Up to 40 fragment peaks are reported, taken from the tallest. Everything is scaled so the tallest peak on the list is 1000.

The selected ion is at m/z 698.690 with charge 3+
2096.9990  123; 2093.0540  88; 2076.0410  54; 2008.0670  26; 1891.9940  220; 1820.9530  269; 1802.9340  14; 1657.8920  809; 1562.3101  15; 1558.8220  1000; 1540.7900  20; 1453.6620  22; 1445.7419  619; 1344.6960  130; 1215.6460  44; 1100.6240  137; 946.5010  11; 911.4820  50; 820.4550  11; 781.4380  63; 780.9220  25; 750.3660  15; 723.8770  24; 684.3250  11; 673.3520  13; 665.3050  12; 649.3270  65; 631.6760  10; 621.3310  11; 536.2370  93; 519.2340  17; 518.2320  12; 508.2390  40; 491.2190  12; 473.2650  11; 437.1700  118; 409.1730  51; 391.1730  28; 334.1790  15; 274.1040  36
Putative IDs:
- SDAYVITEDYRPVIAPER	very likely
Modified residues: none; Backbone bonds with an ion: 8 of 17; Neutral mass: 2093.048 Da; Order taken from the database: S1-D2, Y10-R18
Peak labels: 274.1040 (b3) | 334.1790 (int(AYV)) | 409.1730 (a4) | 437.1700 (b4) | 508.2390 (a5) | 518.2320 (b5-H2O) | 536.2370 (b5) | 649.3270 (b6) | 750.3660 (b7) | 820.4550 (y14-H2O++) | 946.5010 (y16++) | 1100.6240 (y9) | 1215.6460 (y10) | 1344.6960 (y11) | 1445.7419 (y12) | 1558.8220 (y13) | 1657.8920 (y14) | 1802.9340 (y15-H2O) | 1820.9530 (y15) | 1891.9940 (y16)

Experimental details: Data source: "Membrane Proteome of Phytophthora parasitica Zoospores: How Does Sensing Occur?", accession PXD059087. Origin (species): Phytophthora nicotianae. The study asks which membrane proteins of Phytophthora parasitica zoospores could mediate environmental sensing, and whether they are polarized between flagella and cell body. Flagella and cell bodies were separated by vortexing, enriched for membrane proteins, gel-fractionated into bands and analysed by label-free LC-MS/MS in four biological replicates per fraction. Recorded for this sample: material: zoospore flagella membrane fraction; time: zoospore stage; medium: V8 liquid medium, then 2% water agar for 7 days, zoospores released in water; extract: membrane-enriched (Mem-PER), SDS-PAGE gel band in-gel tryptic digest. Digestion was done with trypsin. Instrument: timsTOF Pro.